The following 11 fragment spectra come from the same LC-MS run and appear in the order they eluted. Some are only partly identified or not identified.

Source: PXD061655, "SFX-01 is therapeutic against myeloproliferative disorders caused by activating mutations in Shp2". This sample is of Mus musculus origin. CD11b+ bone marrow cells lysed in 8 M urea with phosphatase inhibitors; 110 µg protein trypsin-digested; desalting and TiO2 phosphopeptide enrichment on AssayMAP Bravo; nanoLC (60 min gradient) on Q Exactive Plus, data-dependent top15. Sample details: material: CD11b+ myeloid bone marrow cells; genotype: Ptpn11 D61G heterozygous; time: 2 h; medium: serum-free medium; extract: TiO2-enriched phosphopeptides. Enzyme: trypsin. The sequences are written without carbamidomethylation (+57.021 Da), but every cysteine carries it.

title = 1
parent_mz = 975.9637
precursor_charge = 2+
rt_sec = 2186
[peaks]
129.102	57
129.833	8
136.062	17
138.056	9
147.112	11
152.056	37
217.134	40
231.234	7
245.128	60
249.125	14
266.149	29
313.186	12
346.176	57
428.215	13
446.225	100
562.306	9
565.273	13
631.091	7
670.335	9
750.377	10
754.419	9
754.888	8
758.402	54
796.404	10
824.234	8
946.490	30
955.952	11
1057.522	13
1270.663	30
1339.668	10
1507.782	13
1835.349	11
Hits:
* PFTPAS[Phospho]PVQSTPSKPSDK: 99%
Chemical formula: C83H132N21O31P | Calculated mass: 1949.9136 Da | Bond coverage: 7 of 17 | Protein's organism: Mus musculus
Peak labels:
129.102 → y1-H2O
147.112 → y1
217.134 → a2
245.128 → b2
249.125 → internal-FT
313.186 → internal-PSK
346.176 → b3
428.215 → y4-H2O
446.225 → y4
758.402 → y7
796.404 → b16-H3PO4 2+
946.490 → y9
1057.522 → y10-NH3
1270.663 → y12
1339.668 → y13-H3PO4
1507.782 → y15-H3PO4

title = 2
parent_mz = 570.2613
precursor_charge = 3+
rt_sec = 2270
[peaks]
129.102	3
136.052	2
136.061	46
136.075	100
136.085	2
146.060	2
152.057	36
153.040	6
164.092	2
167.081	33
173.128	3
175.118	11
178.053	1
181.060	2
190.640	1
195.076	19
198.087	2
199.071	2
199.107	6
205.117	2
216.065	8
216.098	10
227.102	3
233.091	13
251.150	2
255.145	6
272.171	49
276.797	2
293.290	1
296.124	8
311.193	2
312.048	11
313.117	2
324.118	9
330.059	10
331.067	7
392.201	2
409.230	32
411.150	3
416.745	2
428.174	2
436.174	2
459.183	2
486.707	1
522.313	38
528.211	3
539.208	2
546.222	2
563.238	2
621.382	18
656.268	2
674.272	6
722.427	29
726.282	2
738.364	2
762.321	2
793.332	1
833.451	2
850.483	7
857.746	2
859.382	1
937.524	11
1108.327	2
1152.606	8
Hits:
* YS[Phospho]PESQSQTVLHPR: 99%
Chemical formula: C70H110N21O27P | Calculated mass: 1707.7618 Da | Bond coverage: 10 of 13 | Protein's organism: Mus musculus
Peak labels:
136.075 → imm(Y)
175.118 → y1
198.087 → internal-SQ-H2O
199.107 → internal-PE-CO
205.117 → y3 2+
216.098 → internal-SQ
227.102 → internal-PE
233.091 → b2-H3PO4
251.150 → internal-LH
255.145 → y2-NH3
272.171 → y2
311.193 → y5 2+
331.067 → b2
392.201 → y3-NH3
409.230 → y3
416.745 → y7-H2O 2+
459.183 → b4-H3PO4
522.313 → y4
546.222 → b5-H3PO4
621.382 → y5
674.272 → b6-H3PO4
722.427 → y6
833.451 → y7-NH3
850.483 → y7
937.524 → y8
1152.606 → y10

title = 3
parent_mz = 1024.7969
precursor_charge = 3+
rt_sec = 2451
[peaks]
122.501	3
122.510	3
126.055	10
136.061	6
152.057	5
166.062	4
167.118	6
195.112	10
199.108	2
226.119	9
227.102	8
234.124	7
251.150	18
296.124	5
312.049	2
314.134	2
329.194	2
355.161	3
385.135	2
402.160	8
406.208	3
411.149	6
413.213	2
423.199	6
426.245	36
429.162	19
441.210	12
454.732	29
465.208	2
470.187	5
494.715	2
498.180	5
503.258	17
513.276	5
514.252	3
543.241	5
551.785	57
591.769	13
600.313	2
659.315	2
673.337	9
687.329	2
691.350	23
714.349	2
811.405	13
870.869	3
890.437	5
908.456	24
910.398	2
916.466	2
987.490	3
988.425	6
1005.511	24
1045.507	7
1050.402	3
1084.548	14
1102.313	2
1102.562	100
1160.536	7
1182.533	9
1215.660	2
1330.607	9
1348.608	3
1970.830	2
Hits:
* IHPQSQPQEDTSPES[Phospho]DIPPPPNSSPPGR selected as M+1: 75%
* IHPQSQPQEDTS[Phospho]PESDIPPPPNSSPPGR selected as M+1: 25%
Protein's organism: Mus musculus
Peak labels under the best match:
167.118 → internal-PP-CO
195.112 → internal-PP
199.108 → internal-PE-CO
226.119 → internal-PQ
227.102 → internal-PE
251.150 → b2
296.124 → internal-SPE-H2O
314.134 → internal-SPE
329.194 → y3
355.161 → internal-PQE
406.208 → y8 2+
426.245 → y4
441.210 → internal-PQSQ
454.732 → y9 2+
470.187 → internal-PQED
503.258 → y10 2+
513.276 → y5
514.252 → b9-H2O 2+
551.785 → y11 2+
600.313 → y6
673.337 → b6-H2O
691.350 → b6
714.349 → y7
811.405 → y8
890.437 → y9-H2O
908.456 → y9
916.466 → b8
987.490 → y10-H2O
1005.511 → y10
1045.507 → b9
1084.548 → y11-H2O
1102.562 → y11
1160.536 → b10
1215.660 → y12
1330.607 → b12-H2O
1348.608 → b12

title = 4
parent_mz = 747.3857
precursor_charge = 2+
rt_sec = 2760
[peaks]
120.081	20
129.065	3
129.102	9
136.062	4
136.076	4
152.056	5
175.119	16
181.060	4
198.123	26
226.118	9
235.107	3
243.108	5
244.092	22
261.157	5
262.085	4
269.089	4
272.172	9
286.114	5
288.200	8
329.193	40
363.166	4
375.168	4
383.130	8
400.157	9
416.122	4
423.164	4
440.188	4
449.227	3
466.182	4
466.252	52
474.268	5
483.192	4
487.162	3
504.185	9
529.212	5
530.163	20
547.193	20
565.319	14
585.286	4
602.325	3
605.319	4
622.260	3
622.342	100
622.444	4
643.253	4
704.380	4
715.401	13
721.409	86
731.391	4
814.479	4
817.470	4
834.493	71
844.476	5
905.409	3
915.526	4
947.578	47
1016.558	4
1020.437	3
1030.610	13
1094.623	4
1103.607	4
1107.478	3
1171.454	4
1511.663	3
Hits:
* [Carbamyl]-AGNNM[Oxidation]LLVGVHGPR: 65%
* something else: 35%
Peak labels:
175.119 → y1
262.085 → internal-NM[Oxidation]
269.089 → b3-NH3
272.172 → y2
286.114 → b3
329.193 → y3
375.168 → internal-NM[Oxidation]L
383.130 → b4-NH3
400.157 → b4
449.227 → y4-NH3
466.252 → y4
483.192 → b5-CH4SO
530.163 → b5-NH3
547.193 → b5
565.319 → y5
605.319 → y6-NH3
622.342 → y6
643.253 → b6-NH3
704.380 → y7-NH3
721.409 → y7
817.470 → y8-NH3
834.493 → y8
947.578 → y9
1030.610 → y10-CH4SO
1094.623 → y10

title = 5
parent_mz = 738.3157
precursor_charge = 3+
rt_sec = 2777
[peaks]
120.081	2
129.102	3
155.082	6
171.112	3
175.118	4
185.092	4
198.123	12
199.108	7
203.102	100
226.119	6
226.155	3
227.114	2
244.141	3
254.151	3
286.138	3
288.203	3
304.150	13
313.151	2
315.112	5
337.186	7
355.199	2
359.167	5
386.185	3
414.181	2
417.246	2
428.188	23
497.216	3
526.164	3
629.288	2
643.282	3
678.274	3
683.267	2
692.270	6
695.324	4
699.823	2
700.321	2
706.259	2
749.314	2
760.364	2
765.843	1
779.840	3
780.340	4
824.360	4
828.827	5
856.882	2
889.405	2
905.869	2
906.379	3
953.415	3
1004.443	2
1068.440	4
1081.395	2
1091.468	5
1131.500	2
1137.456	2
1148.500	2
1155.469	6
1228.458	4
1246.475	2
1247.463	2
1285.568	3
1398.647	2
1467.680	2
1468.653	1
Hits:
* SRDS[Phospho]PTGSSGSFHLCPGVTPS: 98%
Chemical formula: C88H138N27O36PS | Calculated mass: 2211.9256 Da | Bond coverage: 9 of 20 | Protein's organism: Mus musculus
Peak labels:
120.081 → imm(F)
155.082 → internal-PG
171.112 → internal-PT-CO
185.092 → y2-H2O
199.108 → internal-PT
203.102 → y2
227.114 → b2-NH3
244.141 → b2
254.151 → internal-PGV
286.138 → y3-H2O
304.150 → y3
315.112 → internal-CPG
355.199 → internal-PGVT
359.167 → b3
414.181 → internal-CPGV
428.188 → b4-H3PO4
526.164 → b4
643.282 → b13-H3PO4 2+
683.267 → b13-H2O 2+
692.270 → b13 2+
699.823 → b14-H3PO4 2+
700.321 → b14-H3PO4 2+ 13C
706.259 → b6-H2O
779.840 → b15-H3PO4 2+
780.340 → b15-H3PO4 2+ 13C
828.827 → b15 2+
856.882 → b17-H3PO4 2+
905.869 → b17 2+
1081.395 → b11-H2O
1148.500 → b12-H3PO4
1228.458 → b12-H2O
1246.475 → b12
1398.647 → b14-H3PO4

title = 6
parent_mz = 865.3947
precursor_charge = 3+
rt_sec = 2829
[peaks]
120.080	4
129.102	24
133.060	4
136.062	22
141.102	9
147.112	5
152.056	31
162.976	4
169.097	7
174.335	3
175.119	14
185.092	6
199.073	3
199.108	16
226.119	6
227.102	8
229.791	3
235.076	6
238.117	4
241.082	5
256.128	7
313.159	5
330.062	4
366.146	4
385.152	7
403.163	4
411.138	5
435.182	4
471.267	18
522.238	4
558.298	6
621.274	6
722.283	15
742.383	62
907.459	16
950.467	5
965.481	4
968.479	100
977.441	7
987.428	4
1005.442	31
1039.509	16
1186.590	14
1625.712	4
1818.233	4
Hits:
* SRS[Phospho]PVDSPVPASM[Oxidation]FAPEPSSPGAAR selected as M+1: 75%
* S[Phospho]RSPVDSPVPASM[Oxidation]FAPEPSSPGAAR selected as M+1: 15%
Protein's organism: Mus musculus
Peak labels under the best match:
120.080 → imm(F)
141.102 → internal-PA-CO
169.097 → internal-PA
175.119 → y1
185.092 → internal-SP
199.108 → internal-PE-CO
226.119 → internal-PGA
227.102 → internal-PE
235.076 → internal-SM[Oxidation]
238.117 → internal-PAS-H2O
256.128 → internal-PAS
313.159 → b3-H3PO4
366.146 → internal-M[Oxidation]FA
403.163 → internal-PASM[Oxidation]
411.138 → b3
471.267 → y5
558.298 → y6
621.274 → internal-PASM[Oxidation]FA
722.283 → b6
742.383 → y8
907.459 → b9-H3PO4
950.467 → y10-H2O
968.479 → y10
977.441 → a9
987.428 → b9-H2O
1005.442 → b9
1039.509 → y11
1186.590 → y12
1625.712 → b15

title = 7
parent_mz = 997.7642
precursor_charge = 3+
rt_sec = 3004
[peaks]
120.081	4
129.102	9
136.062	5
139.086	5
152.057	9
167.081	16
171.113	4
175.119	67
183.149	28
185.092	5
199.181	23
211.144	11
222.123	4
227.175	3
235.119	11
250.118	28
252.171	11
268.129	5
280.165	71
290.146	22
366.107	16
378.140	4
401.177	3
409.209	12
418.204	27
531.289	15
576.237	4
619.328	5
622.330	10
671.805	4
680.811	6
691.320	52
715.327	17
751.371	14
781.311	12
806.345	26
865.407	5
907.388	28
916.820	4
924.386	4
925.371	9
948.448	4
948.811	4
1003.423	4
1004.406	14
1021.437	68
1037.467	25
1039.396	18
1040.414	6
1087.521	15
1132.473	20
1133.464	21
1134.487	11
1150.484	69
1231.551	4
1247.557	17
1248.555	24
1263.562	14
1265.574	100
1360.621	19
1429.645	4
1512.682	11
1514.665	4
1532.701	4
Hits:
* LLNGSHENGDLDPTS[Phospho]PLENTDCIQDR selected as M+1: 95%
Chemical formula: C118H189N36O51PS | Calculated mass: 2989.2761 Da | Bond coverage: 17 of 25 | Protein's organism: Mus musculus
Peak labels:
175.119 → y1
183.149 → internal-PL-CO
199.181 → a2
211.144 → internal-PL
227.175 → b2
290.146 → y2
366.107 → internal-PTS[Phospho]
378.140 → internal-S[Phospho]PL
401.177 → y3-NH3
418.204 → y3
531.289 → y4
622.330 → b6
671.805 → y11-H2O 2+
680.811 → y11 2+
691.320 → y5
715.327 → y12-H3PO4 2+
751.371 → b7
806.345 → y6
865.407 → b8
907.388 → y7
1003.423 → y8-H2O
1004.406 → y8-NH3
1021.437 → y8
1037.467 → b10
1132.473 → y9-H2O
1150.484 → y9
1247.557 → b12-H2O
1248.555 → b12-NH3
1263.562 → y10
1265.574 → b12
1360.621 → y11
1429.645 → y12-H3PO4
1532.701 → b15-H3PO4

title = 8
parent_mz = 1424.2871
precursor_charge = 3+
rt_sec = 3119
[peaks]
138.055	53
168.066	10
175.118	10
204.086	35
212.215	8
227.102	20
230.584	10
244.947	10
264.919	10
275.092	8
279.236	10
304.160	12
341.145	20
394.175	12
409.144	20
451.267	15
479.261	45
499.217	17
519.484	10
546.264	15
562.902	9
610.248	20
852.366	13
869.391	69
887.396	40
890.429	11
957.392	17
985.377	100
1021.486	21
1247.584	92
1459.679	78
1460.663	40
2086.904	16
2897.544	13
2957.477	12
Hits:
* HDSS[Phospho]PPNAVPNTADEGIADTLPENASEPDPESTSSLNQER selected as M+2: 50%
* HDS[Phospho]SPPNAVPNTADEGIADTLPENASEPDPESTSSLNQER selected as M+2: 10%
* something else: 40%
Peak labels under the best match:
175.118 → y1
227.102 → internal-PE
304.160 → y2
341.145 → internal-PEN
409.144 → b4-H3PO4
479.261 → internal-PPNAV
499.217 → internal-PNTAD
546.264 → y4
887.396 → b9-H3PO4
985.377 → b9
1021.486 → y9
1247.584 → y11
1459.679 → y13
2086.904 → y19

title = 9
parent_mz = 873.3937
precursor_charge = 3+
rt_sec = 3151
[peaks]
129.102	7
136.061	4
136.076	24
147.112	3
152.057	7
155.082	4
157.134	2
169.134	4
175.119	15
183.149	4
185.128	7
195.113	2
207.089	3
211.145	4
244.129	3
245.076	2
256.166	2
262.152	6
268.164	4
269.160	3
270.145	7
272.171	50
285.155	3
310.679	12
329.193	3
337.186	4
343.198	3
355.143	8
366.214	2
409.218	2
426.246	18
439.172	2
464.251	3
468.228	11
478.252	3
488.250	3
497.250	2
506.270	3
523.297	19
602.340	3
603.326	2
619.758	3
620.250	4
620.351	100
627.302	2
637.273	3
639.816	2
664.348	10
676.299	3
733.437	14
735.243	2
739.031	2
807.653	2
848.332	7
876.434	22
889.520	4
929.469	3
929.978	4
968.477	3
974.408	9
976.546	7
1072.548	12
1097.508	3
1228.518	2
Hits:
* LAASYSSDSENQGS[Phospho]YSGVIPPPPGR selected as M+2: 45%
* LAASYSSDS[Phospho]ENQGSYSGVIPPPPGR selected as M+2: 10%
* LAASYSS[Phospho]DSENQGSYSGVIPPPPGR selected as M+2: 10%
* LAASYSSDSENQGSY[Phospho]SGVIPPPPGR selected as M+2: 10%
* something else: 25%
Peak labels under the best match:
136.076 → imm(Y)
155.082 → internal-PG
157.134 → a2
175.119 → y1
183.149 → internal-IP-CO
185.128 → b2
195.113 → internal-PP
211.145 → internal-IP
244.129 → internal-SGV
256.166 → b3
262.152 → y5 2+
310.679 → y6 2+
329.193 → y3
343.198 → b4
409.218 → y4-NH3
426.246 → y4
488.250 → b5-H2O
523.297 → y5
603.326 → y6-NH3
620.351 → y6
733.437 → y7
889.520 → y9

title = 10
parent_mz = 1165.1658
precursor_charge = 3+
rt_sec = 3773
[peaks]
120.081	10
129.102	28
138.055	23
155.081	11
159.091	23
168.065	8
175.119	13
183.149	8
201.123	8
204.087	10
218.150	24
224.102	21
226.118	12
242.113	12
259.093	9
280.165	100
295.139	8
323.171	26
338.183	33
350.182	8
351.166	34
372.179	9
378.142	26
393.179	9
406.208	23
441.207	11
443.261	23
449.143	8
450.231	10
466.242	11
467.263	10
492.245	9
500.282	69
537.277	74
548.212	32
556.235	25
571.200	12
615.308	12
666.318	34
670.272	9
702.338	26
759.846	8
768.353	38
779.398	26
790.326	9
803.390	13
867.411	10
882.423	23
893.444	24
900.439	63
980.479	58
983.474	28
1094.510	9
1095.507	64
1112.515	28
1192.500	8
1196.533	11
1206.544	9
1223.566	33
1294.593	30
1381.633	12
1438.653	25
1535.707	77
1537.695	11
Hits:
* S[Phospho]PLGS[Phospho]PIYHNTEDLSWPGSAQDSNLEAQYR selected as M+1: 55%
* S[Phospho]PLGSPIYHNTEDLS[Phospho]WPGSAQDSNLEAQYR selected as M+1: 15%
* S[Phospho]PLGSPIYHNT[Phospho]EDLSWPGSAQDSNLEAQYR selected as M+1: 15%
* S[Phospho]PLGSPIY[Phospho]HNTEDLSWPGSAQDSNLEAQYR selected as M+1: 5%
Protein's organism: Mus musculus
Peak labels under the best match:
155.081 → internal-PG
159.091 → imm(W)
175.119 → y1
201.123 → internal-LS
224.102 → internal-PGS-H2O
242.113 → internal-PGS
280.165 → b3-H3PO4
338.183 → y2
378.142 → b3
441.207 → internal-PGSAQ
466.242 → y3
537.277 → y4
556.235 → internal-PGSAQD
666.318 → y5
759.846 → y14-NH3 2+
768.353 → y14 2+
779.398 → y6
893.444 → y7
980.479 → y8
1095.507 → y9
1206.544 → y10-NH3
1223.566 → y10
1294.593 → y11
1381.633 → y12
1438.653 → y13
1535.707 → y14

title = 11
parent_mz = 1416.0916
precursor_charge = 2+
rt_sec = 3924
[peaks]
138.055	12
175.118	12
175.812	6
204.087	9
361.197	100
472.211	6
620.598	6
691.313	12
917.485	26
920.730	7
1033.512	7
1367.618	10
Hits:
* KEEENVDS[Phospho]DDEGELQDLLSQDWR selected as M+2: 60%
* something else: 40%
Peak labels:
175.118 → y1
361.197 → y2
691.313 → y5
917.485 → y7